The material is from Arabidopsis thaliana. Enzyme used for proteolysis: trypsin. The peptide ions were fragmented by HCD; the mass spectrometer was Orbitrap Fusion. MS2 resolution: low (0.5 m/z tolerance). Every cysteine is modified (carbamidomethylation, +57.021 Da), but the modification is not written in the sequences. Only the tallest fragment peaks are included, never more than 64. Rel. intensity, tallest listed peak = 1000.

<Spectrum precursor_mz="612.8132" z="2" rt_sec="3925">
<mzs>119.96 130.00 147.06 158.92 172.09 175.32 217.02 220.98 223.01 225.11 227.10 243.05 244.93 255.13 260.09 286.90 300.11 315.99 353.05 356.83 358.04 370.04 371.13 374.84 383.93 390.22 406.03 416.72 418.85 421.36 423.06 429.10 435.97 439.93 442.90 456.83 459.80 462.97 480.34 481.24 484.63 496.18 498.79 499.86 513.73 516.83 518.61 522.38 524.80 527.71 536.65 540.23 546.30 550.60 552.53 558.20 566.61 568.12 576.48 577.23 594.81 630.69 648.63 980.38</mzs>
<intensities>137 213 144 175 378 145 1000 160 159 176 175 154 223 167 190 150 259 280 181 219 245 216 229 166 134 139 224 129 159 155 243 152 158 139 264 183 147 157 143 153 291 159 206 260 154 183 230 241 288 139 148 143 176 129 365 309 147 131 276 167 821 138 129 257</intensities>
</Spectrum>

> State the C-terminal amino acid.
Lysine, written K.

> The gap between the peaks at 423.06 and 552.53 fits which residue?
The interval measures 129.47 and matches glutamate (E), residue mass 129.04.

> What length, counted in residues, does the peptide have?
A total of 10 residues.

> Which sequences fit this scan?
MLDEAIEYLK
Reliability: very strong
Not ruled out: none

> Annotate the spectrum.
a2: 217.02
y4: 552.53
y8: 980.38
y3: 423.06
b2: 244.93
y1-NH3: 130.00
y2: 260.09
b2-H2O: 227.10
y2-NH3: 243.05
y1: 147.06

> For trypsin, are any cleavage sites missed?
No site was missed.